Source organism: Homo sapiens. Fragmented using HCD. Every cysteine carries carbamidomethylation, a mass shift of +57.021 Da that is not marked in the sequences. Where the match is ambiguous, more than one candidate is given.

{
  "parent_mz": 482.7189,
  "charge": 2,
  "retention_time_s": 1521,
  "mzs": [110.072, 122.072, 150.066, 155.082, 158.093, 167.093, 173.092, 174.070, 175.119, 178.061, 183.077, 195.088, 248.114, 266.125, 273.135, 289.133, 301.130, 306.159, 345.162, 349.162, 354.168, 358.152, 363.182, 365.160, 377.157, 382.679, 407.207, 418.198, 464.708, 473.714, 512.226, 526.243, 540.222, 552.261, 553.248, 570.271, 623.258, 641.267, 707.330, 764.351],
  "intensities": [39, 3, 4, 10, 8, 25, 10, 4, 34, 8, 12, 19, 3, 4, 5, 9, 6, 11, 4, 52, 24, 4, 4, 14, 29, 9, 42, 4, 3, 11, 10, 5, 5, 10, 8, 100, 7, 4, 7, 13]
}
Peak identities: 110.07 (H immonium), 158.09 (y1-NH3), 167.09 (internal-GH-CO), 173.09 (a2), 175.12 (y1), 183.08 (b2-H2O), 195.09 (internal-GH), 266.13 (internal-AGH), 273.14 (internal-HY-CO), 289.13 (y2-NH3), 301.13 (internal-HY), 306.16 (y2), 345.16 (y5-H2O++), 354.17 (y5++), 358.15 (internal-GHY), 377.16 (b4-H2O), 382.68 (y6++), 407.21 (y3), 418.20 (y7++), 473.71 (p-H2O++), 540.22 (b5-H2O), 552.26 (y4-H2O), 553.25 (y4-NH3), 570.27 (y4), 641.27 (b6-H2O), 707.33 (y5), 764.35 (y6)
Top hit: EAGHYTMR
Match probability: 99%
Next best: nothing close
Formula: C40H61N13O13S
Calculated monoisotopic mass: 963.4233 Da
Error: -0.0 ppm
Share of listed intensity explained: 78%
Backbone bonds with an ion: 7 of 7
Observed mass: 963.423 Da
Residues the ladder does not order: none